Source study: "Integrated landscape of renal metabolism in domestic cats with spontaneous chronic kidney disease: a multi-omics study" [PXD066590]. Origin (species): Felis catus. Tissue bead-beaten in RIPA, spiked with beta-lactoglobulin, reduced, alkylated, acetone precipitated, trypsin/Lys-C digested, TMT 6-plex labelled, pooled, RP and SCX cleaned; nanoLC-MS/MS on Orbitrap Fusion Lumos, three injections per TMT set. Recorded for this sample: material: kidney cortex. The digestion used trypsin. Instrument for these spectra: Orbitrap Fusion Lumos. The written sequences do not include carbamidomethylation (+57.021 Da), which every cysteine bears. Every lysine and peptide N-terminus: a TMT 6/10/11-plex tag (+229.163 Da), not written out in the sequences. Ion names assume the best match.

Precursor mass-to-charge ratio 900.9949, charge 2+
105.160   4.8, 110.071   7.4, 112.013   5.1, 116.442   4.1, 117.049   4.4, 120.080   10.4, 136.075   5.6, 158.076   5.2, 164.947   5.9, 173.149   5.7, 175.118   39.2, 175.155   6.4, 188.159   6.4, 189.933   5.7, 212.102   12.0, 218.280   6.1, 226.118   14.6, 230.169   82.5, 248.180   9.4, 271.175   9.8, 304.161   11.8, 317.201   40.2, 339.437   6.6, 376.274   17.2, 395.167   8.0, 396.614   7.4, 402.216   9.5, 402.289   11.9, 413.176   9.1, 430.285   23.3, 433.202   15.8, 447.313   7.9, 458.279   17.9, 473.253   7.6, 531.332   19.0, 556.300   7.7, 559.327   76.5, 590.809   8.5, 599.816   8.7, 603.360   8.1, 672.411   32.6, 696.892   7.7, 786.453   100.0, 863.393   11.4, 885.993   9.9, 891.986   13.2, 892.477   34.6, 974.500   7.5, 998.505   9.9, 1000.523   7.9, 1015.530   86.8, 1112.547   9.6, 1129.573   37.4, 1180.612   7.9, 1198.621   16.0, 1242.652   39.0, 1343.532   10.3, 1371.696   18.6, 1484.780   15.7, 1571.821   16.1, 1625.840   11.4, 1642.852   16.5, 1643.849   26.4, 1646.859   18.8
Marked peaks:
- y1+ +R, 175.118
- y5+, 603.360
- y9+, 1015.530
- y10+ +N, 1129.573
- y11+ +L, 1242.652
- y12+ +E, 1371.696
- y13+ +L, 1484.780
- b1+ +S, 317.201
- b2+ +L, 430.285
- b3+ +E, 559.327
- b4+ +L, 672.411
- b5+ +N, 786.453
- b9+, 1198.621
- y2-NH3+, 271.175
- y3-NH3+, 402.216
- y4-NH3+, 473.253
- y9-NH3+, 998.505
- y10-NH3+, 1112.547
- b9-H2O+, 1180.612
- a2+, 402.289
- a3+, 531.332
- precursor-H2O++, 891.986
- precursor-NH3++, 892.477
- internal NP, 212.102
- internal PNNS, 413.176
- cleaved tag, 230.169
Peptide matches:
#1 SLELNPNNSIAMLR | 0.99
Modifications: only the fixed ones; Chemical formula: C74[13C]4H134N21[15N]O24S; Monoisotopic mass: 1799.9767 Da; Precursor mass error: -0.8 ppm; Matched intensity: 68%; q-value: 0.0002; Source protein: SGT1 homolog, MIS12 kinetochore complex assembly cochaperone (SUGT1, A0ABI7YR46); Residues: 71-84; Species: Felis catus; Residues whose order the peaks leave open: P6-S9, I10-L13